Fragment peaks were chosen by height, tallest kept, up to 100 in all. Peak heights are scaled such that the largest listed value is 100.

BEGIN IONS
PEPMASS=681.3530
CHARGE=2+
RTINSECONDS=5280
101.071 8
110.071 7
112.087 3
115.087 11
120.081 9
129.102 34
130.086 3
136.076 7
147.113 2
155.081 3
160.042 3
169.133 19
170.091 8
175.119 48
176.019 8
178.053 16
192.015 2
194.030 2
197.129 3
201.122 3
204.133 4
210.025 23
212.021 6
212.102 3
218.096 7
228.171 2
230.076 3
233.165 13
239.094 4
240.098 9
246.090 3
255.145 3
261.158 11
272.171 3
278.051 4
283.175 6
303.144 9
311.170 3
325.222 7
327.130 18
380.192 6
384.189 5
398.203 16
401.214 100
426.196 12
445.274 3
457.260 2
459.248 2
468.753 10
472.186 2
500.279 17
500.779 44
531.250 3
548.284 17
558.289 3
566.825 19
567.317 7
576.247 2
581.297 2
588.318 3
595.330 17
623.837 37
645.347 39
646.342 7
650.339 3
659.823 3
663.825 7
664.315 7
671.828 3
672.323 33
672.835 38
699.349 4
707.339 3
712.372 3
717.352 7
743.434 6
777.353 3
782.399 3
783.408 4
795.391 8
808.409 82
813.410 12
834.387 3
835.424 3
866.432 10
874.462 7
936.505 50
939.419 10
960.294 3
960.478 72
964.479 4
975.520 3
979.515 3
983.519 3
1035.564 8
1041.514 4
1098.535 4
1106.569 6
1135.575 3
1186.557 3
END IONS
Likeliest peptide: DGGPVKYGWNIR (near certain, 99%)
Modifications: none; Formula: C62H92N18O17; Monoisotopic mass: 1360.6888 Da; Precursor mass error: +2.0 ppm; Intensity explained: 38%; Protein match: Protein hcp1 (hcp1, Q9I747); Protein positions: 146-157; Organism: Pseudomonas aeruginosa; Order not shown by the fragments: W9-I11
Marked peaks:
* 112.087 = imm(R-NH3)
* 136.076 = imm(Y)
* 175.119 = y1
* 212.102 = internal-GGP
* 230.076 = b3
* 311.170 = internal-GGPV
* 325.222 = internal-PVK
* 327.130 = b4
* 398.203 = a5
* 426.196 = b5
* 468.753 = y7^2
* 566.825 = y9^2
* 588.318 = y4
* 595.330 = y10^2
* 623.837 = y11^2
* 645.347 = y5
* 672.835 = precursor-NH3^2
* 699.349 = b7-H2O
* 717.352 = b7
* 808.409 = y6
* 936.505 = y7
* 1035.564 = y8

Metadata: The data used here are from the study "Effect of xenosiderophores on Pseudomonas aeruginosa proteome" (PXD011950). Sample species: Pseudomonas aeruginosa PAO1. The sample: strain: PAO1; material: cell lysate; medium: iron-starvation medium. The proteins were cleaved with trypsin. The measurements were made on Q Exactive.